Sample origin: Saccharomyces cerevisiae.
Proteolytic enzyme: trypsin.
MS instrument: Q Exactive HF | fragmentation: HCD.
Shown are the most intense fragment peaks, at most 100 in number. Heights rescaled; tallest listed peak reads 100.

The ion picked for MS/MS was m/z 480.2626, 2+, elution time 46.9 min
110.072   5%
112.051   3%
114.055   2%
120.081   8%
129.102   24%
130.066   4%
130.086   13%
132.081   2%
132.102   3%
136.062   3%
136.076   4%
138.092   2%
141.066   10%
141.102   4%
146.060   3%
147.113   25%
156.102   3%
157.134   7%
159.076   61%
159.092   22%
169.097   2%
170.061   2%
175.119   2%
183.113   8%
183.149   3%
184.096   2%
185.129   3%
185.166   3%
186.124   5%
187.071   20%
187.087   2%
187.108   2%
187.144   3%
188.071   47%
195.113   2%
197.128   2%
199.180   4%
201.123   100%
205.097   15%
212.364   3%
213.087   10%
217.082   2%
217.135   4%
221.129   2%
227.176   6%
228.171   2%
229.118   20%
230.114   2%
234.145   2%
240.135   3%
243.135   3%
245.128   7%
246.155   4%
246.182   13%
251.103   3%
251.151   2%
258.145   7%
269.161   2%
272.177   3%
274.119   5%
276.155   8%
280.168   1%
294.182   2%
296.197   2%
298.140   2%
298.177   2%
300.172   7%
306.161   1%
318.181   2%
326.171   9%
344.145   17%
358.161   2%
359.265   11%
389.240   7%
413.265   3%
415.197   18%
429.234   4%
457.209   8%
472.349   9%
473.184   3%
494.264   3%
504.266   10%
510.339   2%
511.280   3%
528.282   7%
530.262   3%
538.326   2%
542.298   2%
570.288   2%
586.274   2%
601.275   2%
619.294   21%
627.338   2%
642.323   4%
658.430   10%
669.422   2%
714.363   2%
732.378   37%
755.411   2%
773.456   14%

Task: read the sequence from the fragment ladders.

With a charge of 2+, the precursor at m/z 480.2626 amounts to 958.511 Da as a neutral molecule.

y ladder, read from the C-terminal end, beginning with water plus a proton (19.018):
y1 147.113: +128.095 = K
y2 246.182: +99.069 = V
y3 359.265: +113.083 = L/I
y4 472.349: +113.084 = L/I
y5 658.430: +186.081 = W
y6 773.456: +115.026 = D
Interval from the last y ion to the full peptide (MH+): 186.06 = maybe W, or A + D, or E + G; order not shown

Result: (186.06 Da)DWLLVK, incomplete where a mass is shown. Read L as L or I.

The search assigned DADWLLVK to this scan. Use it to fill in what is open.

DA accounts for the 186.06 gap (calc. 186.064).
The peptide's calculated mass is 958.512 Da.

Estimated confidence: firm
Ion assignments:
147.113	y_1
246.182	y_2
359.265	y_3
472.349	y_4
658.430	y_5
773.456	y_6
187.071	b_2
129.102	y_1-H2O
130.086	y_1-NH3
228.171	y_2-H2O
159.076	a_2
415.197	int(DWL)
528.282	int(DWLL)
159.092	Imm-W
Likely interfering peptide: DLLDDLEK [z=2] - b_2 229.118, y_2 276.155, y_3 389.240, y_4 504.266, y_5 619.294, y_6 732.378